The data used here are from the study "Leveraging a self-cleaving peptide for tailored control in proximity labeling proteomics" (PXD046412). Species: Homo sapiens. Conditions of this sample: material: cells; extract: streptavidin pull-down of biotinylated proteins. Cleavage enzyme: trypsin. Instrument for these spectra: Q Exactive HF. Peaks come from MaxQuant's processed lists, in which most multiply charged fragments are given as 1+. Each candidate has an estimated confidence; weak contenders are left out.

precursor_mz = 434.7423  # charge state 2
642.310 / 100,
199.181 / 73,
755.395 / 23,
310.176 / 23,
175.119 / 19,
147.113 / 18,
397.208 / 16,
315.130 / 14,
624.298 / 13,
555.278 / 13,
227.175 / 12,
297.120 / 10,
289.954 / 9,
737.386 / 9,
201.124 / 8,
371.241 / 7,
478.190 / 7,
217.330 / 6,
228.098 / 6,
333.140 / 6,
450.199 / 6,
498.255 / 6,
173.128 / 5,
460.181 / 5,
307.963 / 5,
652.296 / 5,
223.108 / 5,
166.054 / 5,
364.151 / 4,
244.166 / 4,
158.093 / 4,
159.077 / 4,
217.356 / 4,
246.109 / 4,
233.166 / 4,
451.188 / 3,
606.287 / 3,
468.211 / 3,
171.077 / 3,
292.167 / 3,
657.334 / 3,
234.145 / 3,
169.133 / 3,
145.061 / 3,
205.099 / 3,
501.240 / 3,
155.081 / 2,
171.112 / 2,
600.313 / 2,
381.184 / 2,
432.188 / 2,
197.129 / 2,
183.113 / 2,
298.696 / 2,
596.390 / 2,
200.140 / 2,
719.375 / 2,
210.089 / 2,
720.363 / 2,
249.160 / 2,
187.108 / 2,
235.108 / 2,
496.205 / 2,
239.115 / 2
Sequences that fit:
1. LLSGTSYK (prob. 99%)
Modified residues: none; Molecular formula: C39H65N9O13; Matched intensity: 65%; Backbone bonds with an ion: 7 of 7; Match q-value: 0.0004; Organism: Homo sapiens; Observed mass: 867.470 Da; Termini: one end was not made by the enzyme
Marked peaks: y(1) (147.113); y(2) (310.176); y(3) (397.208); y(4) (498.255); y(5) (555.278); y(6) (642.310); y(7) (755.395); b(2) (227.175); y(2)-18 (292.167); y(6)-18 (624.298); y(7)-18 (737.386); a(2) (199.181); int. SG (145.061); int. GT (159.077); int. LS-28 (173.128); int. LS-18 (183.113); int. LS (201.124); int. SGT-18 (228.098); int. SGT (246.109); int. SGTS (333.140)